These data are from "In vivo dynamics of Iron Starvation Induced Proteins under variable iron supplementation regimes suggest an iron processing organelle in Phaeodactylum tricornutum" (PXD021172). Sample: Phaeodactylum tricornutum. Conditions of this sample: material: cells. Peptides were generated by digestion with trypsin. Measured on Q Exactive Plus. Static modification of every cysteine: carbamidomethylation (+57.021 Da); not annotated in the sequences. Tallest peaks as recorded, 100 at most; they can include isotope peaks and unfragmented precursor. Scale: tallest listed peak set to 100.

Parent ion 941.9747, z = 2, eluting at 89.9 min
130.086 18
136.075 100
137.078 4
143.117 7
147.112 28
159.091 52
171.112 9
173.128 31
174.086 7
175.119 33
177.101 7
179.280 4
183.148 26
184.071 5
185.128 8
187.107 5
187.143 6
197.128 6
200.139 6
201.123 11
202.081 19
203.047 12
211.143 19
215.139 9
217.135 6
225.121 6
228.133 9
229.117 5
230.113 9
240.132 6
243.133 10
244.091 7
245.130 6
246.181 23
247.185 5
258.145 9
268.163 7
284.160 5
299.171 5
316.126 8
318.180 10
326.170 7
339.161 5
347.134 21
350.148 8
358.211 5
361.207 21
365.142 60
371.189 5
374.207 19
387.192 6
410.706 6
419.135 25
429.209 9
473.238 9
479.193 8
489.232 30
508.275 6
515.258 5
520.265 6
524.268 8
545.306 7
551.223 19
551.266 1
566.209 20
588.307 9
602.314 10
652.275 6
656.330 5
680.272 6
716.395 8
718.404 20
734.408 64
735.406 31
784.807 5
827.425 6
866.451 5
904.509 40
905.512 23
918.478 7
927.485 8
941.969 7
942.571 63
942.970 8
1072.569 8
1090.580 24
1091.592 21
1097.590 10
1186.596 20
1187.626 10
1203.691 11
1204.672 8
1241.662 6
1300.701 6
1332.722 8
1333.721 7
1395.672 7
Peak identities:
mz,ion
136.075,imm. Y
734.408,y6
365.142,b3
159.091,imm. W
904.509,y8
735.406,y6 isotope
489.232,internal-P(+15.99)LFD
147.112,y1
1090.580,y9
246.181,y2
905.512,y8 isotope
361.207,y3
1091.592,y9 isotope
347.134,b3-H2O
202.081,b2
374.207,internal-P(+15.99)LF
551.223,b4
130.086,y1-NH3
1203.691,y10
243.133,internal-EL
171.112,internal-GL
429.209,internal-WEL
215.139,internal-EL-CO
316.126,internal-WE
716.395,y6-H2O
1332.722,y11
1072.569,y9-H2O
479.193,internal-YWE
350.148,internal-YW
143.117,internal-GL-CO
174.086,a2
1333.721,y11 isotope
941.969,prec++
680.272,b5
508.275,y4
225.121,internal-EL-H2O
184.071,b2-H2O
247.185,y2 isotope
284.160,internal-GLP(+15.99)
137.078,imm. Y isotope
Likeliest peptide: NSYWELWGLP(+15.99)LFDVK (prob. 0.70)
Observed mass: 1881.935 Da